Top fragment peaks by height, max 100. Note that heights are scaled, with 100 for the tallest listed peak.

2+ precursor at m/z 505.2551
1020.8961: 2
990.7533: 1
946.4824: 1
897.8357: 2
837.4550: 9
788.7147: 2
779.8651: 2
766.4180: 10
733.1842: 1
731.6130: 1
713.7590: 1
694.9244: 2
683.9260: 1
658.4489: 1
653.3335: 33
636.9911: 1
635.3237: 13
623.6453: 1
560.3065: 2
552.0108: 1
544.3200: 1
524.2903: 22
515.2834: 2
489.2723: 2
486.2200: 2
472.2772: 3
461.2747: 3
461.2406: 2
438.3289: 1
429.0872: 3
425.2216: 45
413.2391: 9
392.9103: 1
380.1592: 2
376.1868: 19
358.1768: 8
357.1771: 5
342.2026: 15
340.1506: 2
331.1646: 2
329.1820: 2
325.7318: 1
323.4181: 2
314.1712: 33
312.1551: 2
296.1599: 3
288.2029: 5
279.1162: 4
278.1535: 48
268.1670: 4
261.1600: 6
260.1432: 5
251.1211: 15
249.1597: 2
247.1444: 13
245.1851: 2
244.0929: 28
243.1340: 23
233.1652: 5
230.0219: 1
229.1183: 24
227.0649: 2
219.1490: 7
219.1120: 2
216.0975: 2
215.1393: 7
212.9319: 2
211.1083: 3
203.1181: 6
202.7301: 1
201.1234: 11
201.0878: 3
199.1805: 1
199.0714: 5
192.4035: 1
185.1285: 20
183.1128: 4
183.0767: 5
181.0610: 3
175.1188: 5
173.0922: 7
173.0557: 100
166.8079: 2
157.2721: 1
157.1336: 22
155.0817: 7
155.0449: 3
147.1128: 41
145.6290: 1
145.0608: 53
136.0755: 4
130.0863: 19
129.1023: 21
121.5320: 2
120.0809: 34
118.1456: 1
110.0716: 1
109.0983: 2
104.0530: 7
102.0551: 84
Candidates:
1) (carb)-EAIEVFMK 99%
Modified residues: carbamylation on the N-terminus
Calculated mass: 1008.4950 Da
Precursor error: +0.6 ppm
Backbone bonds with an ion: 7 of 7
Precursor neutral mass: 1008.496 Da
Stretches of unproven order: none
Peak labels: immonium E (102.0551) | immonium M (104.0530) | immonium F (120.0809) | y1-H2O (129.1023) | y1-NH3 (130.0863) | a1 (145.0608) | y1 (147.1128) | AI-CO internal (157.1336) | b1 (173.0557) | AI internal (185.1285) | EV-CO internal (201.1234) | EV-H2O internal (211.1083) | IE-CO internal (215.1393) | a2 (216.0975) | VF-CO internal (219.1490) | EV internal (229.1183) | IE internal (243.1340) | b2 (244.0929) | VF internal (247.1444) | FM-CO internal (251.1211) | y2-H2O (260.1432) | y2 (278.1535) | FM internal (279.1162) | AIE-H2O internal (296.1599) | AIE internal (314.1712) | a3 (329.1820) | IEV internal (342.2026) | b3 (357.1771) | EVF-H2O internal (358.1768) | EVF internal (376.1868) | AIEV internal (413.2391) | y3 (425.2216) | b4 (486.2200) | IEVF internal (489.2723) | y4 (524.2903) | y5-H2O (635.3237) | y5 (653.3335) | y6 (766.4180) | y7 (837.4550)

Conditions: The sample was taken from Homo sapiens. Experimental condition: clinical group: histologically normal; time: adult; material: CD4+ T cells; extract: basic reversed-phase peptide fractionation; method: basic reversed-phase fractionation, LTQ Orbitrap Velos; fraction: 05. Digestion enzyme: trypsin. MS/MS fragmentation: HCD.